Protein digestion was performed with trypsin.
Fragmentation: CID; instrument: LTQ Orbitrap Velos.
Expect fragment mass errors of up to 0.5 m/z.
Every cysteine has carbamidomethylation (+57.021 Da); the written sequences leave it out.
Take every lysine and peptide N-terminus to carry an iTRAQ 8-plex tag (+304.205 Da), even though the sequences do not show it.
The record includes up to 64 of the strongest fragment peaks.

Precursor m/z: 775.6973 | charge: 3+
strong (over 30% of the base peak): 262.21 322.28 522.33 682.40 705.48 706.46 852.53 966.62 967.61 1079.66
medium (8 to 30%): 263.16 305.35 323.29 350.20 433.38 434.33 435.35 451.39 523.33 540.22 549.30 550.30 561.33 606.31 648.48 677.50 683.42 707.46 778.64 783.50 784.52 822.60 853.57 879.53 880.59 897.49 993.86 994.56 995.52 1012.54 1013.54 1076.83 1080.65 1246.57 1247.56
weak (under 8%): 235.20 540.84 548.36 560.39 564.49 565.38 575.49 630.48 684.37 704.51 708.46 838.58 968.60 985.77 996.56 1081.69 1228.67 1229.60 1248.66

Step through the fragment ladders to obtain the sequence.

The precursor sits at m/z 775.6973 with charge 3+, so the neutral mass is 2324.070 Da.

Reading the y ions from the C-terminus, with water plus a proton (19.018) as the start:
y2 322.28: +303.26 = maybe F + R, or M(+15.99) + R; order not shown
y3 435.35: +113.07 = L/I
y4 522.33: +86.98 = S
y5 682.40: +160.07 = C(+57.02)
y6 783.50: +101.10 = T
y7 897.49: +113.99 = N
y8 1012.54: +115.05 = D
y10 1246.57: +234.03 = maybe A + Y, or F + S, or H + P, or M(+15.99) + S; order not shown
Step from the final y ion to the whole peptide (MH+): 1078.51 = residues left unassigned

b ladder, starting at 1.007 for a proton, read from the N-terminus:
b1 434.33: +433.32 = E with the terminal +304.21
b2 549.30: +114.97 = D
b3 606.31: +57.01 = G
b4 705.48: +99.17 = V
b5 852.53: +147.05 = F
b6 966.62: +114.09 = N
b7 1079.66: +113.04 = L/I

Together the steps give EDGVFNL{234.03}DNTCSL{303.26}, with each open stretch written as its mass. Mass does not tell L from I, so L stands for either.

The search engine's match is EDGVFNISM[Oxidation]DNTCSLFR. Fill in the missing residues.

Gap 234.03 -> SM[Oxidation] (234.067)
Gap 303.26 -> FR (303.170)
Its calculated mass is 2324.072 Da, and the precursor gives 2324.070.

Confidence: almost certain, 99%
Labelled peaks:
y2	322.28
y3	435.35
y4	522.33
y5	682.40
y6	783.50
y7	897.49
y8	1012.54
y10	1246.57
b1	434.33
b2	549.30
b3	606.31
b4	705.48
b5	852.53
b6	966.62
b7	1079.66
b12^2	822.60
y7-H2O	879.53
y8-H2O	994.56
y10-H2O	1228.67
b9-H2O^2	648.48
a4	677.50
y4+i	523.33
b2+i	550.30
y5+i	683.42
b4+i	706.46
y6+i	784.52
b5+i	853.57
b6+i	967.61
y8-H2O+i	995.52
y8+i	1013.54
b7+i	1080.65
y10+i	1247.56